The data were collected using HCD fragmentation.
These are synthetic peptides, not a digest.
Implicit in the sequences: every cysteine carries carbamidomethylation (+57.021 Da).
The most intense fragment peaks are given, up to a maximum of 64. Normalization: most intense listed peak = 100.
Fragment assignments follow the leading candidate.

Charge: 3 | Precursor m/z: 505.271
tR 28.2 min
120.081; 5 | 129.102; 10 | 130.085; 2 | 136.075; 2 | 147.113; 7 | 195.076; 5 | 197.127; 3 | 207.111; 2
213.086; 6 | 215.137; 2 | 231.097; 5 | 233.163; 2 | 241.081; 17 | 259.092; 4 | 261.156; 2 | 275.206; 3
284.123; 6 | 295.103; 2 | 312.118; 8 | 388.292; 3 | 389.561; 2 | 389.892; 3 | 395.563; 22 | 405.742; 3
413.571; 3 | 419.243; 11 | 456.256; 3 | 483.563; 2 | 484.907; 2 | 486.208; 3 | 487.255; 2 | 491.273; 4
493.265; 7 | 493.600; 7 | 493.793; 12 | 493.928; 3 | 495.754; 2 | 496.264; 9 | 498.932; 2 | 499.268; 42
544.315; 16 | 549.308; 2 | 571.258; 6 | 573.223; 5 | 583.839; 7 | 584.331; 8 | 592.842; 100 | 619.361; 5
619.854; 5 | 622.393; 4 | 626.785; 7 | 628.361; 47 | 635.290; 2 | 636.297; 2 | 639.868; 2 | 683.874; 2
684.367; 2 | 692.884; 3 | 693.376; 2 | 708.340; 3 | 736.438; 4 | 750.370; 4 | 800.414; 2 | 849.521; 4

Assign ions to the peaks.
| m/z | ion |
|---|---|
| 147.113 | y1 +K |
| 275.206 | y2 +K |
| 388.292 | y3 +L |
| 622.393 | y5 +SF |
| 736.438 | y6 +N |
| 849.521 | y7 +L |
| 493.793 | y8++ +H |
| 544.315 | y9++ +T |
| 592.842 | y10++ +P |
| 395.563 | y10+++ |
| 628.361 | y11++ +A |
| 419.243 | y11+++ |
| 692.884 | y12++ +E |
| 259.092 | b2 +EE |
| 129.102 | y1-H2O |
| 130.085 | y1-NH3 |
| 583.839 | y10-H2O++ |
| 584.331 | y10-NH3++ |
| 619.361 | y11-H2O++ |
| 619.854 | y11-NH3++ |
| 683.874 | y12-H2O++ |
| 684.367 | y12-NH3++ |
| 241.081 | b2-H2O |
| 312.118 | b3-H2O |
| 231.097 | a2 |
| 499.268 | parent-H2O+++ |
| 120.081 | imm F |

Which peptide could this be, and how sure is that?
#1 EEAPTHLNSFLKK - confident, 99%